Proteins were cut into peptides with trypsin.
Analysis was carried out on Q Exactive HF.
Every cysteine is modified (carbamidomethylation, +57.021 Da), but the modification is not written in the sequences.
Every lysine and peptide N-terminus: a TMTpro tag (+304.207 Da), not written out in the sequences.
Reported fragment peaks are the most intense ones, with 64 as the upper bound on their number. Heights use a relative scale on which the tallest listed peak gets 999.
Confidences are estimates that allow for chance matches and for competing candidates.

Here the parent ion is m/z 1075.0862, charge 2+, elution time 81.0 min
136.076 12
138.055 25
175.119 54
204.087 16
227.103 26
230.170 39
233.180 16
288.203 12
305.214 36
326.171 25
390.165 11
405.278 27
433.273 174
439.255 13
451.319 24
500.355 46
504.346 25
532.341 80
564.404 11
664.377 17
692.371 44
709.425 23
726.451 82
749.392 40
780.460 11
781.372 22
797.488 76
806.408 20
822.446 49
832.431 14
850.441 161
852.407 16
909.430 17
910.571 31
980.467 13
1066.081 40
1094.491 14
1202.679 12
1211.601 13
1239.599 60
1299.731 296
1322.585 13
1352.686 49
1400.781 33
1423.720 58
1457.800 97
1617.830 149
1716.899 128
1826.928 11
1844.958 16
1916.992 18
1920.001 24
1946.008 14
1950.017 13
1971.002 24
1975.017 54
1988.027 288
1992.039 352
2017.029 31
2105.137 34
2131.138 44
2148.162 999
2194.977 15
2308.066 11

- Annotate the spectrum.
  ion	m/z
y1 +R	175.119
y2 +L	288.203
y4 +VI	500.355
y6 +PE	726.451
y7 +A	797.488
y8 +I	910.571
y10 +EY	1202.679
y11 +P	1299.731
y12 +T	1400.781
y13 +G	1457.800
y14 +C	1617.830
y15 +V	1716.899
b1 +Q	433.273
b2 +V	532.341
b3 +C	692.371
b4 +G	749.392
b5 +T	850.441
b8 +PEY	1239.599
b9 +I	1352.686
b10 +A	1423.720
y6-NH3	709.425
y7-NH3	780.460
b5-H2O	832.431
a1	405.278
a2	504.346
a3	664.377
a5	822.446
a8	1211.601
precursor-H2O^2+	1066.081
int(PE)	227.103
int(PEV)	326.171
int(PEY)	390.165
int(PEVI)	439.255
imm(Y)	136.076
cleaved tag	305.214

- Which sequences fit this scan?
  {"QVCGTPEYIAPEVILR": "99%"}

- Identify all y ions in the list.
  y1, y2, y4, y6, y7, y8, y10, y11, y12, y13, y14 and y15.

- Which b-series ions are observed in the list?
  b1, b2, b3, b4, b5, b8, b9 and b10.